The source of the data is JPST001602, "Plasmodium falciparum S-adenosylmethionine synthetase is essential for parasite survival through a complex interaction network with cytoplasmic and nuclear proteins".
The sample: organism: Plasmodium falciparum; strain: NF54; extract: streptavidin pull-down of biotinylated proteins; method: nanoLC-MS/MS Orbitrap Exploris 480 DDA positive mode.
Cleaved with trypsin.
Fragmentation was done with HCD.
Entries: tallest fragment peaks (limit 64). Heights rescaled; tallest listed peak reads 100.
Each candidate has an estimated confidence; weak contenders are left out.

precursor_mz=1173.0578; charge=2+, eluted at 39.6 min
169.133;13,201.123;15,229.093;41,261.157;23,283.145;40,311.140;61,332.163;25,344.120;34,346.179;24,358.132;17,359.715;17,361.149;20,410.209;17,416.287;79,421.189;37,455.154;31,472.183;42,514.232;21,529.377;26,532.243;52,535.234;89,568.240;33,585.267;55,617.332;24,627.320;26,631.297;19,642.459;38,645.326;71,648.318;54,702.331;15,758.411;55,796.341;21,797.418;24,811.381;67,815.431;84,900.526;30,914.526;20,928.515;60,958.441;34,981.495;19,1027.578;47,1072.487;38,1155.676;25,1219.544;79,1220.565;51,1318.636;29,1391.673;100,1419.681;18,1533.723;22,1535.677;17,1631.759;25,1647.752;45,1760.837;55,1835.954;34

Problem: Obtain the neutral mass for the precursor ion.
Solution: Result 2344.101 Da; calc: (m/z − 1.00728) × 2.

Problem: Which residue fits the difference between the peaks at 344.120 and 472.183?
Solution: Here the gap is 128.063, a match for glutamine (Q) with its residue mass of 128.059.

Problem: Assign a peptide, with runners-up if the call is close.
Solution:
* NNDQLLNNTVFNFYLNC(cam)NK (prob. 0.99)

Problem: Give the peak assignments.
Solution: y4 = 535.234, y9 = 1219.544, y6 = 811.381, internal FY = 311.140, b5 = 585.267, y14 = 1760.837, y5 = 648.318, y13 = 1647.752, b4 = 472.183, b2 = 229.093, internal FY-CO = 283.145, y8 = 1072.487, y3 = 421.189, b3 = 344.120, y7 = 958.441, b5-NH3 = 568.240, b4-NH3 = 455.154, y10 = 1318.636, y2 = 261.157, y12 = 1533.723, y5-NH3 = 631.297, y11 = 1419.681, internal TV = 201.123

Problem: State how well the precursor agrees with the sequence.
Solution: A theoretical m/z of 1173.0526 puts the error at +4.4 ppm.

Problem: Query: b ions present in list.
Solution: b2, b3, b4 and b5.